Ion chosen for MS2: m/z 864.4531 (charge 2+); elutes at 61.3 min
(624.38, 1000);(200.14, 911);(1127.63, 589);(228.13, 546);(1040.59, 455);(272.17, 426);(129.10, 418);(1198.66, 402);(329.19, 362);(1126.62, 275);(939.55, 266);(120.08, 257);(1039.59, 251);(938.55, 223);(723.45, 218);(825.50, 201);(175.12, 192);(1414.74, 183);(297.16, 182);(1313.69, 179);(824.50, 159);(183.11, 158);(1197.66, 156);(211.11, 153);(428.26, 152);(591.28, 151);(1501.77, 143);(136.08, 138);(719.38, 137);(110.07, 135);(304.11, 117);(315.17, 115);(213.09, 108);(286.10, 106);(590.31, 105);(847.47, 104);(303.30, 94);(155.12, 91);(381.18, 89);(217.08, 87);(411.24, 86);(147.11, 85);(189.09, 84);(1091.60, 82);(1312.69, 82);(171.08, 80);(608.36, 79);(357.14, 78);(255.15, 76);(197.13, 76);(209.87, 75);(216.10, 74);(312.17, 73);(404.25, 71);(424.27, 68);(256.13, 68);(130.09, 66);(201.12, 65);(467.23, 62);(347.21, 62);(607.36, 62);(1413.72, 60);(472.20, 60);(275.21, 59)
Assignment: NLSTDASTNTVPVVGPR (0.99)
Modified residues: none | Molecular formula: C72H122N22O27 | Theoretical neutral mass: 1726.8850 Da | Species: Mus musculus | Measured neutral mass: 1726.892 Da | Order not shown by the fragments: N1-L2, P12-V13
Labelled peaks:
175.12 → y1
272.17 → y2
329.19 → y3
428.26 → y4
624.38 → y6
723.45 → y7
824.50 → y8
938.55 → y9
1039.59 → y10
1126.62 → y11
1197.66 → y12
1312.69 → y13
228.13 → b2
315.17 → b3
255.15 → y2-NH3
312.17 → y3-NH3
411.24 → y4-NH3
607.36 → y6-NH3
211.11 → b2-NH3
297.16 → b3-H2O
200.14 → a2
171.08 → internal-ST-H2O
183.11 → internal-LS-H2O
189.09 → internal-ST
197.13 → internal-VP
201.12 → internal-LS
216.10 → internal-TN
217.08 → internal-TD
286.10 → internal-STD-H2O
304.11 → internal-STD
939.55 → y9 isotope

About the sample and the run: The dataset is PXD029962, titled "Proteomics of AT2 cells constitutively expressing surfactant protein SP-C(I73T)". The biological source of the sample is Mus musculus. Proteomic comparison of isolated lung alveolar type 2 cells from postnatal day 21 mice. Mice carry the surfactant protein C I73T knock-in mutation, with or without AT2-specific Emc3 deletion, and are compared with controls. The aim is to see how Emc3 loss changes the proteome altered by the mutation. The sample: strain: C57BL/6J; material: isolated lung alveolar type 2 cells; genotype: Sftpc I73T knock-in (I73T/CreERT). Cleavage enzyme: trypsin. These are HCD spectra acquired on Q Exactive HF.